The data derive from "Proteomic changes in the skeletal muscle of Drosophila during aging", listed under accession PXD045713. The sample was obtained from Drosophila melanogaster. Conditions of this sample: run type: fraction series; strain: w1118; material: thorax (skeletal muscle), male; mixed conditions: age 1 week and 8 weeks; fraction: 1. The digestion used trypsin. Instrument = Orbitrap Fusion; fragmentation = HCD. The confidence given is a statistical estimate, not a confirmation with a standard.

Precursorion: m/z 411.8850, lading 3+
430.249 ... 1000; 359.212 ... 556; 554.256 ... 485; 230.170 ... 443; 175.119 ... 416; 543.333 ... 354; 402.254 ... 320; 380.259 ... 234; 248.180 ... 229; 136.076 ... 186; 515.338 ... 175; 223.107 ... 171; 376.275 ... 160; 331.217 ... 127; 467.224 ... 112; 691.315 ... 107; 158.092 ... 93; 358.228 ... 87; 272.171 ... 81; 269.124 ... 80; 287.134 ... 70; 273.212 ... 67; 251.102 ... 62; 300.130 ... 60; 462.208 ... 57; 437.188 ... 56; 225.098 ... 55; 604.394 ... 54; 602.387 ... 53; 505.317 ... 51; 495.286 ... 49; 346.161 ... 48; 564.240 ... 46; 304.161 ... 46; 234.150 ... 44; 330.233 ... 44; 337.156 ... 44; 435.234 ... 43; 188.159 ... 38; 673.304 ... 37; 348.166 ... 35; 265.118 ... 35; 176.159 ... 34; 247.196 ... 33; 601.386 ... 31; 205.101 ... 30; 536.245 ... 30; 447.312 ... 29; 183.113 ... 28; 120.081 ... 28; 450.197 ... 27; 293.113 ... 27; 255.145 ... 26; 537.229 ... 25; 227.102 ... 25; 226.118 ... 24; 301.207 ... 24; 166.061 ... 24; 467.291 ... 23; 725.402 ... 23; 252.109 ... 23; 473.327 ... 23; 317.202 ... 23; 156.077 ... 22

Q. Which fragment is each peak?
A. y1 +R at 175.119, y2 +E at 304.161, y3 +Y at 467.224, y4 +S at 554.256, y5 +H at 691.315, y5^2 at 346.161, b1 +(tmt)-E at 359.212, b2 +A at 430.249, b3 +I at 543.333, y1-17 at 158.092, y2-17 at 287.134, y3-17 at 450.197, y4-18 at 536.245, y4-17 at 537.229, y5-18 at 673.304, y5-18^2 at 337.156, a1 at 331.217, a2 at 402.254, a3 at 515.338, SY-28 internal at 223.107, HS internal at 225.098, SY internal at 251.102, YE-28 internal at 265.118, YE internal at 293.113, Imm-Y at 136.076, intact tag at 230.170

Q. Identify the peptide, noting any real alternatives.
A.
1. (tmt)-EAIHSYER (prob. 99%)